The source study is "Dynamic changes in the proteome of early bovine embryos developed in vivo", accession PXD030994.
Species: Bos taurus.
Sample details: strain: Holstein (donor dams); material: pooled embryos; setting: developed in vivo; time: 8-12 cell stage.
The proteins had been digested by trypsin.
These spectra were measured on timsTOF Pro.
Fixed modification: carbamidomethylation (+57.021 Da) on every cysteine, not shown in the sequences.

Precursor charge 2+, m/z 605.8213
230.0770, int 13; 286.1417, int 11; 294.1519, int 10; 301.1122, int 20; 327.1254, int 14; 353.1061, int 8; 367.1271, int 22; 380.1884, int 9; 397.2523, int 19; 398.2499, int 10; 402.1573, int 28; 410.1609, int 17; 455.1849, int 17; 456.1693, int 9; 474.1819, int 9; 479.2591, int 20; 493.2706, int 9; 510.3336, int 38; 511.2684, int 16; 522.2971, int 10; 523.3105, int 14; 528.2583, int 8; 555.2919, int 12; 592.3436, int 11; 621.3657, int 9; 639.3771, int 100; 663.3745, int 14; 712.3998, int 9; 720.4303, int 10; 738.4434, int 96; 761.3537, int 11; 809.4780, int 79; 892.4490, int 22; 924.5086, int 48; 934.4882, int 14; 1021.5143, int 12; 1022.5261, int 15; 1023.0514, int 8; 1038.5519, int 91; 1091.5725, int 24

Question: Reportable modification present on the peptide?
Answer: No, there is none to report.

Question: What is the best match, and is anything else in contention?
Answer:
1. TANDAVELHIK 99%

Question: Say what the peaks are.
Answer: 397.25 is y3+ | 510.33 is y4+ | 639.38 is y5+ | 738.44 is y6+ | 809.48 is y7+ | 924.51 is y8+ | 1038.55 is y9+ | 555.29 is y10++ | 402.16 is b4+ | 621.37 is y5-H2O+ | 720.43 is y6-H2O+ | 1021.51 is y9-NH3+ | 511.27 is y9-NH3++ | 1091.57 is y10-H2O+ | 455.18 is b5-H2O+ | 456.17 is b5-NH3+ | 230.08 is internal ND | 301.11 is internal AND | 380.19 is internal ELH | 479.26 is internal VELH | 493.27 is internal ELHI | 1022.53 is y9-NH3+ M+1

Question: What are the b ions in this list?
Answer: b4.

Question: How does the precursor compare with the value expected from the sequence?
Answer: The expected m/z is 605.8250, making the error -6.0 ppm.